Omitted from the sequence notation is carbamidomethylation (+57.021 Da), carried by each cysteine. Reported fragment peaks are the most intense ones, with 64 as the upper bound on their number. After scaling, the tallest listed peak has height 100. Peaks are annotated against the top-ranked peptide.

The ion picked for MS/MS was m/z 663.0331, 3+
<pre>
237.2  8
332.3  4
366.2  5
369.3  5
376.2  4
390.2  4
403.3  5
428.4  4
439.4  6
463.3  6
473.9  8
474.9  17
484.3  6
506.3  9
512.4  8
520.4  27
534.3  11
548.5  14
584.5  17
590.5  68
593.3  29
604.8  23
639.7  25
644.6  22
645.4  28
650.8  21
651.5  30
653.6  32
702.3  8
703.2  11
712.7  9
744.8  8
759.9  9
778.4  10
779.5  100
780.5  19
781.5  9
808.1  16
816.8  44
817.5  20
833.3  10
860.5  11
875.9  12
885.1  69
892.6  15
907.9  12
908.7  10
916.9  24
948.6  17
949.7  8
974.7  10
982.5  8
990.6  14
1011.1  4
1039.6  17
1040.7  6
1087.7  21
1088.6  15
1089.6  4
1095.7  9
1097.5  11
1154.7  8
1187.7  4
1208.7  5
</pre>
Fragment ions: 369.3 y3+, 506.3 y4+, 593.3 y5+, 779.5 y6+, 390.2 y6++, 892.6 y7+, 1039.6 y8+, 520.4 y8++, 1154.7 y9+, 759.9 y12++, 816.8 y13++, 885.1 y14++, 590.5 y14+++, 639.7 y15+++, 948.6 b8+, 474.9 b8++, 1095.7 b9+, 548.5 b9++, 1208.7 b10+, 604.8 b10++, 860.5 b14++, 916.9 b15++, 808.1 y13-H2O++, 780.5 y6+ M+1, 1040.7 y8+ M+1
ID: AFK[Label:13C(6)15N(2)]NDK[Label:13C(6)15N(2)]IDFIWSHTLK[Label:13C(6)15N(2)] (99%)
Mods: a heavy SILAC label on K3, a heavy SILAC label on K6 and a heavy SILAC label on K16 | Chemical formula: C75[13C]18H139N17[15N]6O24 | Calculated mass: 1986.0789 Da | Mass error: -0.7 ppm | Explained intensity: 57% | Backbone bonds with an ion: 13 of 15 | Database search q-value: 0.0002

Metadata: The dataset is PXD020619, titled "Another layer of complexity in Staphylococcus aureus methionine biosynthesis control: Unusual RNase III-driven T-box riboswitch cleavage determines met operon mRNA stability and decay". Species: Staphylococcus aureus subsp. aureus str. Newman. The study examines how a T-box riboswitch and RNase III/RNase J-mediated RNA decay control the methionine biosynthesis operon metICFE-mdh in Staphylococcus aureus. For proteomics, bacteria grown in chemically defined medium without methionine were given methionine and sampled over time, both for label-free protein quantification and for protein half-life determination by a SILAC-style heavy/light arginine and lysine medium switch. Sample conditions: strain: Newman; material: cells; medium: chemically defined medium without methionine; treatment: methionine addition after methionine deprivation; dose: 10 mM methionine. Protease: trypsin. Fragment m/z values are accurate only to about 0.5.